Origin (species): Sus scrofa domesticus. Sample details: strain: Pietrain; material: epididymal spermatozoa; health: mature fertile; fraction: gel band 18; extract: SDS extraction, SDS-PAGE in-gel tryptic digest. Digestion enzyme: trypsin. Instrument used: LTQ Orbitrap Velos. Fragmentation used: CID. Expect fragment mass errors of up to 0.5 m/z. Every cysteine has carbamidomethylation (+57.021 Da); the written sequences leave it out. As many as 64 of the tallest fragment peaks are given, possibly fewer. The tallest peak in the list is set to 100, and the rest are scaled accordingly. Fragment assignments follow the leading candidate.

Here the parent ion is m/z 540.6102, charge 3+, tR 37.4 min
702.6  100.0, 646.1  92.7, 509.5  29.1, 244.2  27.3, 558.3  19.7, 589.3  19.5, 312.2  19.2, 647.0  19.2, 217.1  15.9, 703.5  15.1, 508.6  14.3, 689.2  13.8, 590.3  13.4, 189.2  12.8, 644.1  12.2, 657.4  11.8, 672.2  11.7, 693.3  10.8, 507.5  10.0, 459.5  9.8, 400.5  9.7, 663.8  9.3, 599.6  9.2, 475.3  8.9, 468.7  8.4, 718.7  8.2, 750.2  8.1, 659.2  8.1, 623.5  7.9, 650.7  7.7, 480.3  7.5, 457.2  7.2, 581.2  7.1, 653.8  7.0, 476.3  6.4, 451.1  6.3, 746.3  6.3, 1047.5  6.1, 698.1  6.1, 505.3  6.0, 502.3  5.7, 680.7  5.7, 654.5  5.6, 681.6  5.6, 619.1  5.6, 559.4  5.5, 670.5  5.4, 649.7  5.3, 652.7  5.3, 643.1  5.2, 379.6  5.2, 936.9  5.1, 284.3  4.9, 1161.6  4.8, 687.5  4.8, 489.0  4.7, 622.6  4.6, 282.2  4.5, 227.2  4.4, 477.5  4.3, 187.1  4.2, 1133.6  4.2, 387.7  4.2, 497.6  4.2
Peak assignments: 244.2 [y2], 558.3 [y5], 400.5 [y7(2+)], 509.5 [y9(2+)], 589.3 [y10(2+)], 646.1 [y11(2+)], 702.6 [y12(2+)], 468.7 [y12(3+)], 217.1 [b2], 475.3 [b8(2+)], 1133.6 [b10], 689.2 [b12(2+)], 227.2 [y2-NH3], 312.2 [b3-H2O], 189.2 [a2], 559.4 [y5+i]
First choice: DTIICAM[Oxidation]KIAQDPK, probability 99%
Modified residues: oxidation on M7; Precursor error: +1.8 ppm; Intensity explained: 52%; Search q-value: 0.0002; Order not shown by the fragments: D1-T2, A6-M7, Q11-D12, P13-K14